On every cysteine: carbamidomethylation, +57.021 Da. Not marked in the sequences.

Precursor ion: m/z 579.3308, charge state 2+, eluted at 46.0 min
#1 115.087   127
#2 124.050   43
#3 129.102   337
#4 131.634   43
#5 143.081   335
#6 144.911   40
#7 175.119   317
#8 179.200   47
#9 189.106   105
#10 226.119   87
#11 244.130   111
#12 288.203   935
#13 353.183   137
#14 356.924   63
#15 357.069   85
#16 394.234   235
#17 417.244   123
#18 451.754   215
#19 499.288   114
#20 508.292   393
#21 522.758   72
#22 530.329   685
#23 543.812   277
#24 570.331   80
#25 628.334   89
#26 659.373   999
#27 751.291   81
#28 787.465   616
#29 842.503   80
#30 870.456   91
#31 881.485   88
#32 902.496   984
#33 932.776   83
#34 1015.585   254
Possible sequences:
#1 RVDKQ[Deamidated]LELR (90%)
PTMs: deamidation on Q5 | Chemical formula: C49H88N16O16 | Calculated mass: 1156.6564 Da | Mass error: -8.1 ppm | Matched intensity: 65% | Observed mass: 1156.647 Da
Peaks accounted for:
y5: 659.373
y7: 902.496
y2: 288.203
y4: 530.329
y6: 787.465
y1: 175.119
y6²⁺: 394.234
y7²⁺: 451.754
y3: 417.244
DK internal: 244.130
b7: 870.456
b5: 628.334
prec-H2O²⁺: 570.331

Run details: Origin (species): Homo sapiens. Fragmentation method: HCD.